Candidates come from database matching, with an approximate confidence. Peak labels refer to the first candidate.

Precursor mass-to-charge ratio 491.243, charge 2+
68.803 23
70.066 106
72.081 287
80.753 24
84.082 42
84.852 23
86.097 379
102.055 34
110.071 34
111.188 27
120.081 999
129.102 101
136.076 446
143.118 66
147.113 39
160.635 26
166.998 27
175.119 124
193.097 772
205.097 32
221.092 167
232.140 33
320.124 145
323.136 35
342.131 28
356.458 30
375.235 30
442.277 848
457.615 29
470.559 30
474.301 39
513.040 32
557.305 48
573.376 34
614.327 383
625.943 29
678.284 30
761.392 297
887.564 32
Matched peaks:
P immonium: 70.066
L/I immonium: 86.097
F immonium: 120.081
Y immonium: 136.076
y1: 175.119
a2: 193.097
int(FG): 205.097
b2: 221.092
y2: 232.140
int(FGD): 320.124
y4: 442.277
y5: 557.305
y6: 614.327
y7: 761.392
Candidate: GYFGDPLGR, high
Modifications: none
Formula: C45H64N12O13
Theoretical neutral mass: 980.4716 Da
Residues whose order the peaks leave open: G1-Y2, P6-L7

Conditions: The sample comes from Homo sapiens. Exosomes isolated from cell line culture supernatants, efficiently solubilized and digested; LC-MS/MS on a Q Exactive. Recorded for this sample: strain: OVCAR433; material: exosomes from cell culture; health: epithelial ovarian cancer; method: Q Exactive LC-MS/MS. Spectra were acquired by HCD fragmentation.